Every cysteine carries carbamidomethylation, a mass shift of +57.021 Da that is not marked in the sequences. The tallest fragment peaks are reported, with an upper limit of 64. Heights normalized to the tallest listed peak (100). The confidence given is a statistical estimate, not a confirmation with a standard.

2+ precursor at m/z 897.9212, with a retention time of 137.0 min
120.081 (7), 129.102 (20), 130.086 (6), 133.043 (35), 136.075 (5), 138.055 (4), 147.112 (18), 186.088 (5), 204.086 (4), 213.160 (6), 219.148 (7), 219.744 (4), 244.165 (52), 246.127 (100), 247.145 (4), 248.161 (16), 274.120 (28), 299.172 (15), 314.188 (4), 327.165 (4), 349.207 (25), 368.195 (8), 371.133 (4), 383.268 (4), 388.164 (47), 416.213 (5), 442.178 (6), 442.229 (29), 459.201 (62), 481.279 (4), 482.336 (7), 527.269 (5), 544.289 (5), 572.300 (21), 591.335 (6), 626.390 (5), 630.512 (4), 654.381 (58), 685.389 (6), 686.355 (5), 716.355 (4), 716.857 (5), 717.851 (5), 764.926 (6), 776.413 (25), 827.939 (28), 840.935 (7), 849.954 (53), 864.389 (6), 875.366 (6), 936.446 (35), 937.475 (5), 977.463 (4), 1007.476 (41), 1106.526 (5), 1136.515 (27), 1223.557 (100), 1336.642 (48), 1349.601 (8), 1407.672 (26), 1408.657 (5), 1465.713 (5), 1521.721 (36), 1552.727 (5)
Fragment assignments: 129.102 is y1-H2O, 130.086 is y1-NH3, 133.043 is a1, 147.112 is y1, 186.088 is int NA, 246.127 is a2, 248.161 is y2, 274.120 is b2, 299.172 is int INA, 349.207 is y3, 371.133 is b3-NH3, 388.164 is b3, 442.178 is b4-NH3, 459.201 is b4, 591.335 is y5, 776.413 is y7, 936.446 is y8, 1007.476 is y9, 1136.515 is y10, 1223.557 is y11, 1336.642 is y12, 1407.672 is y13, 1521.721 is y14
ID: CINALSEACGQEITTK, confident
Elemental formula: C72H123N21O28S2 | Share of listed intensity explained: 63% | Stretches of unproven order: C1-I2, G10-Q11, E12-I13

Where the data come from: The sample derives from Homo sapiens. Sample details: fraction: 01. Fragmentation was carried out by HCD.